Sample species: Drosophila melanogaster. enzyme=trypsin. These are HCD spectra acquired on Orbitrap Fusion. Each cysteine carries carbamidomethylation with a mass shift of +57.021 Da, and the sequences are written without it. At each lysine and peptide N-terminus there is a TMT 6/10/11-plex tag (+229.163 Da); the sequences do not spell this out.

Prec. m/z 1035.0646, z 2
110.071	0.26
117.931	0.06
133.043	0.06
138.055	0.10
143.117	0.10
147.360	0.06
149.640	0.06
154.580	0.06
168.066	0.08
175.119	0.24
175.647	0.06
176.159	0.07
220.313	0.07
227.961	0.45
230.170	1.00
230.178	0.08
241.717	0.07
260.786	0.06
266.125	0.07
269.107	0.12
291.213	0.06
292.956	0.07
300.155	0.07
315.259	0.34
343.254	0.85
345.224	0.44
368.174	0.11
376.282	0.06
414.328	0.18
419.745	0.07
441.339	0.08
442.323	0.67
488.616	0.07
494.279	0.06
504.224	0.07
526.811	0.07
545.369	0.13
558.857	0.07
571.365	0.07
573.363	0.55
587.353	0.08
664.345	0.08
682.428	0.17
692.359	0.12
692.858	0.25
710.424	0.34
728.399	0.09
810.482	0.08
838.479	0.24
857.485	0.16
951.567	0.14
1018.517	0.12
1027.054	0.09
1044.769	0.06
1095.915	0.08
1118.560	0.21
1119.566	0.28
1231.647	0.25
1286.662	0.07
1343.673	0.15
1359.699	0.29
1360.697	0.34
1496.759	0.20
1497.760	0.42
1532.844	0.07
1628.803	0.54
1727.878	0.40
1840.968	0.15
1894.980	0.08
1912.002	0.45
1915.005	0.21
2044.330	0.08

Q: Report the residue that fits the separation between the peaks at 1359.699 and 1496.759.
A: They sit 137.060 apart, and that matches histidine (H) (residue mass 137.059).

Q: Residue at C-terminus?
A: Arginine [R].

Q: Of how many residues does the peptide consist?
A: Length: 16 residues.

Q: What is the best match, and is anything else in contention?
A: LVMHQLTCNGVLEGIR [confident, 99%]

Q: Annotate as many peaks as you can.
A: {"175.119": "y1", "345.224": "y3", "587.353": "y5", "857.485": "y8", "1118.560": "y10", "1231.647": "y11", "1359.699": "y12", "1496.759": "y13", "343.254": "b1", "442.323": "b2", "573.363": "b3", "710.424": "b4", "838.479": "b5", "951.567": "b6", "692.359": "b10++", "315.259": "a1", "414.328": "a2", "545.369": "a3", "682.428": "a4", "810.482": "a5", "266.125": "HQ internal", "269.107": "MH internal", "300.155": "LEG internal", "368.174": "VMH internal", "110.071": "Imm-H", "133.043": "Imm-C(cam)", "230.170": "cleaved tag", "1119.566": "y10 13C", "1360.697": "y12 13C"}